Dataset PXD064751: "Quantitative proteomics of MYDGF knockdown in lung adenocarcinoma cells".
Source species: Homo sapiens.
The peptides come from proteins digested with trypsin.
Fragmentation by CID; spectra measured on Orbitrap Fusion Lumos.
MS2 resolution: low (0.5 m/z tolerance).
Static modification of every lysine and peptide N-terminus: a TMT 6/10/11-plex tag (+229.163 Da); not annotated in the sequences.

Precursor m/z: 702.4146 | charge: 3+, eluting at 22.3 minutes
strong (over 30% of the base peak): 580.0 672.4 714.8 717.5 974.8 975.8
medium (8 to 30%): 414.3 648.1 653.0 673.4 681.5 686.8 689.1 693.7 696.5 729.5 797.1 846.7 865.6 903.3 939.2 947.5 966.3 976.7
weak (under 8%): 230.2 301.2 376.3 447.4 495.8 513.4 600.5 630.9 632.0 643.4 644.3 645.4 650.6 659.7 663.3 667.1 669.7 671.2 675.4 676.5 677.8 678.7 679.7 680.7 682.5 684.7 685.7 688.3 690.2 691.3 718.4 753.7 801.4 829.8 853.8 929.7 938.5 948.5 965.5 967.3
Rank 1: ALVSEW[+31.9898]KEPQAK - fairly high
PTMs: dioxidation on W6; Chemical formula: C87[13C]12H160N19[15N]3O27; Calculated monoisotopic mass: 2104.2137 Da; Error: +3.9 ppm; Matched intensity: 41%; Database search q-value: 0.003; Observed mass: 2104.222 Da
Peak identities: 301.2: b1, 376.3: y1, 414.3: b2, 447.4: y2, 513.4: b3, 580.0: y6^2+, 600.5: b4, 653.0: b7^2+, 672.4: y4, 673.4: y4 isotope, 689.1: y7^2+, 696.5: precursor-H2O^3+, 717.5: b8^2+, 729.5: b5, 753.7: y8^2+, 797.1: y9^2+, 801.4: y5, 846.7: y10^2+, 865.6: b11^2+, 903.3: y11^2+, 947.5: b6, 948.5: b6 isotope